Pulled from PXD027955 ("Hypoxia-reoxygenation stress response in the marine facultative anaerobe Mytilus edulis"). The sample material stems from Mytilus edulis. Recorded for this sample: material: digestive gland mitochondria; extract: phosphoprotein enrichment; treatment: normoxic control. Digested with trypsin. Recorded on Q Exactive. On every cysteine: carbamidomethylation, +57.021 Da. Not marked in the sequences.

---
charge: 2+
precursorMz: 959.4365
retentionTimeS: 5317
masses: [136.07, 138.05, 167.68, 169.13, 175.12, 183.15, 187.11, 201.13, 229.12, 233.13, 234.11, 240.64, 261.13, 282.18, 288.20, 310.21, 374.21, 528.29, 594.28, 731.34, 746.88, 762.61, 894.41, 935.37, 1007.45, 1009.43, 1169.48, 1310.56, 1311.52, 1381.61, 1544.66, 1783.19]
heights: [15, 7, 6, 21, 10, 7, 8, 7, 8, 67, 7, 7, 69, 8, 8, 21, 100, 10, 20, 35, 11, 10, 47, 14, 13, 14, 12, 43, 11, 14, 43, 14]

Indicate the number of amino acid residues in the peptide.
Residue count: 17.

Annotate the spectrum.
594.28  y6
731.34  y7
894.41  y8
1009.43  y9
1310.56  y12
1544.66  y14
261.13  b2
374.21  b3
187.11  y2-NH3
310.21  b3-CH4SO
233.13  a2
136.07  Y immonium

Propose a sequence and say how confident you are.
M(ox)LIYASDVDYHFAGDGK, very strong, 99%

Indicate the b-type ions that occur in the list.
b2 and b3.

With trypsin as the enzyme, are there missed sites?
None present.